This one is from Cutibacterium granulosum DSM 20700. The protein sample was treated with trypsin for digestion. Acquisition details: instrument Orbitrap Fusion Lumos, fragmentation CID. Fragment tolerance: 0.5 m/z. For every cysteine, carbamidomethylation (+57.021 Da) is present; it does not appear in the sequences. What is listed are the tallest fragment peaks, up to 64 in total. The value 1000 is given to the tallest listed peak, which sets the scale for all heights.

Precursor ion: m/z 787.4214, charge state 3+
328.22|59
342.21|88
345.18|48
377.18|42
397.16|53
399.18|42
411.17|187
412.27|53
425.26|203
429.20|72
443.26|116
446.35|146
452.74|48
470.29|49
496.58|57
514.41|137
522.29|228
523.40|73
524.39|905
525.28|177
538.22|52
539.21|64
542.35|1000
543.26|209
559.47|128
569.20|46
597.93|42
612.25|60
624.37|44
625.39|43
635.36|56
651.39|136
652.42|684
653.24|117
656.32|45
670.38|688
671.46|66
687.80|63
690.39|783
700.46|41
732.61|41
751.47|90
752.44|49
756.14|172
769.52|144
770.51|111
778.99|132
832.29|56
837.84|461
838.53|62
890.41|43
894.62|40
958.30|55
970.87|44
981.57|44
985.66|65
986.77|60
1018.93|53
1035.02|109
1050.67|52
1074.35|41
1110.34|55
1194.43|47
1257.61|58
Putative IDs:
1. EYPPSIYGGAGVHVAQLVPHLR, probability 0.90
Chemical formula: C109H166N30O29 | Calculated mass: 2359.2437 Da | Error: -0.6 ppm | Matched intensity: 23% | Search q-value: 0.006 | Precursor neutral mass: 2359.242 Da | Stretches of unproven order: E1-Y2, P3-I6, G8-V18, H20-R22
Annotated peaks:
  425.26 y3
  522.29 y4
  756.14 y15++
  837.84 y16++
  1035.02 y20++
  690.39 y20+++
  832.29 b7-H2O
  523.40 y4 isotope